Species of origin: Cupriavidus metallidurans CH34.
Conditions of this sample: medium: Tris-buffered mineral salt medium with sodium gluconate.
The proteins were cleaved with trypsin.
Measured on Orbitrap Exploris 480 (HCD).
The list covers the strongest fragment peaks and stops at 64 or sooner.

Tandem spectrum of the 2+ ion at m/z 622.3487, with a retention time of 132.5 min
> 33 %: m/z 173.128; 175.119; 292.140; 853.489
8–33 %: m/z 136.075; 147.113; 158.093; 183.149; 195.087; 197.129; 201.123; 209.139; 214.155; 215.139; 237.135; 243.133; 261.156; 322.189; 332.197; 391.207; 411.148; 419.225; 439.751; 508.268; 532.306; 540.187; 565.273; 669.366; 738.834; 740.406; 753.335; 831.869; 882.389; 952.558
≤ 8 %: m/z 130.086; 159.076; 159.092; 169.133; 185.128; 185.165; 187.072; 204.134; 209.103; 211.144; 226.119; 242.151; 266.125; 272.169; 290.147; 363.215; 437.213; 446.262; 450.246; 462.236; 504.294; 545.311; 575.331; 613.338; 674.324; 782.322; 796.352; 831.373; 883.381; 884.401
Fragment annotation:
y1-NH3+	130.086
y1+	147.113
y2+	204.134
y3+	261.156
b3+	292.140
internal IAH	322.189
y4+	332.197
a4+	363.215
b4+	391.207
y5+	419.225
b5+	504.294
y6+	532.306
y11++	545.311
b6+	575.331
p-H2O++	613.338
y7+	669.366
y8+	740.406
y9+	853.489
y10+	952.558
Possible peptides:
#1 PGHVIAHLSAGGK [99%]
Monoisotopic mass: 1242.6833 Da
Error: -0.4 ppm
Intensity explained: 33%
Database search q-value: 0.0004
Protein: DNA-directed RNA polymerase subunit alpha (rpoA, Q1LI63)
Position in protein: 123-135
Order taken from the database: P1-G2